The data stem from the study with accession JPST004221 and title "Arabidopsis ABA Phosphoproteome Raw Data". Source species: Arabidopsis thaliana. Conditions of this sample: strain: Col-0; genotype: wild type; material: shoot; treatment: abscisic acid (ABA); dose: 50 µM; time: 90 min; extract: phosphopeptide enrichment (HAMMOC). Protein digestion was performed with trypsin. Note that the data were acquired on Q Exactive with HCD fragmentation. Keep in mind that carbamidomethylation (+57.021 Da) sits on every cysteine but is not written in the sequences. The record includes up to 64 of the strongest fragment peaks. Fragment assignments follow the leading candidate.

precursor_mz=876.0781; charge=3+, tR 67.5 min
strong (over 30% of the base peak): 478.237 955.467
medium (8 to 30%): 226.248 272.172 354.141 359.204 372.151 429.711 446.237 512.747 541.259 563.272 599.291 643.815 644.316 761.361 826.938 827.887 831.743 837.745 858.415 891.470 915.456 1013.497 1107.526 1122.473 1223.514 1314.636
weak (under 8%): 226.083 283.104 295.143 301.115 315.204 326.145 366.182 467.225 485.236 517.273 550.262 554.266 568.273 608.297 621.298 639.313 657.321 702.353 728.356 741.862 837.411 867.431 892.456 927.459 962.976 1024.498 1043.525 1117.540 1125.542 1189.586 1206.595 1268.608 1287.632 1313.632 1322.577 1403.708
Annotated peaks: 272.172 [y2 +PR]; 359.204 [y3 +S]; 446.237 [y4 +S]; 517.273 [y5 +A]; 761.361 [y7 +PM[Oxidation]]; 858.415 [y8 +P]; 429.711 [y8^2+]; 955.467 [y9 +P]; 478.237 [y9^2+]; 1122.473 [y10 +S[Phospho]]; 1223.514 [y11 +T]; 1322.577 [y12 +V]; 301.115 [b3 +ENG]; 372.151 [b4 +A]; 485.236 [b5 +L]; 657.321 [b7 +TA]; 728.356 [b8 +A]; 1403.708 [b15]; 891.470 [y9-CH4SO]; 1024.498 [y10-H3PO4]; 512.747 [y10-H3PO4^2+]; 1125.542 [y11-H3PO4]; 563.272 [y11-H3PO4^2+]; 226.083 [b2-H2O]; 283.104 [b3-H2O]; 354.141 [b4-H2O]; 467.225 [b5-H2O]; 568.273 [b6-H2O]; 639.313 [b7-H2O]; 1013.497 [b11-H2O]
Putative IDs:
  ENGALTAATTTTTAVTS[Phospho]PPPM[Oxidation]ASSPR	99%
Mods: phosphorylation on S17 and oxidation on M21
Chemical formula: C105H177N30O44PS
Error: +5.0 ppm
Intensity explained: 56%
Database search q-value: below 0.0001
Precursor neutral mass: 2625.212 Da